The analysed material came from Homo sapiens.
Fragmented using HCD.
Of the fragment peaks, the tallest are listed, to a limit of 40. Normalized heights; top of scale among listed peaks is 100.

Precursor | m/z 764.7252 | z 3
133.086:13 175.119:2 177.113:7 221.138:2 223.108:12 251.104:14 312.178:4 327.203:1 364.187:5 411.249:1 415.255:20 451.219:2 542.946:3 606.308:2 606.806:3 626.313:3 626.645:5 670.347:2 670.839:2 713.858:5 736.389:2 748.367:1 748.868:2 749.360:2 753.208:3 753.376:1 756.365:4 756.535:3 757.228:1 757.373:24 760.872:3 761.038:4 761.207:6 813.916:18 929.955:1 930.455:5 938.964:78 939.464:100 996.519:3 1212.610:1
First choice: SVTKSYISSQTNGETGQLVHR
Match confidence: very high
Close rivals: none
PTMs: none | Chemical formula: C96H158N30O35 | Monoisotopic mass: 2291.1506 Da | Precursor mass error: +1.4 ppm | Bond coverage: 10 of 20 | Species: Homo sapiens | Order not fixed by the main ion series: S1-K4, S5-Y6, T11-N12, G13-L18
Labelled peaks:
175.119 y1
312.178 y2
411.249 y3
996.519 y9
606.308 y11(2+)
670.347 y12(2+)
713.858 y13(2+)
757.373 y14(2+)
813.916 y15(2+)
938.964 y17(2+)
748.367 y14-H2O(2+)
748.868 y14-NH3(2+)
929.955 y17-H2O(2+)
930.455 y17-NH3(2+)
364.187 internal SYI
451.219 internal SYIS
939.464 y17(2+)+i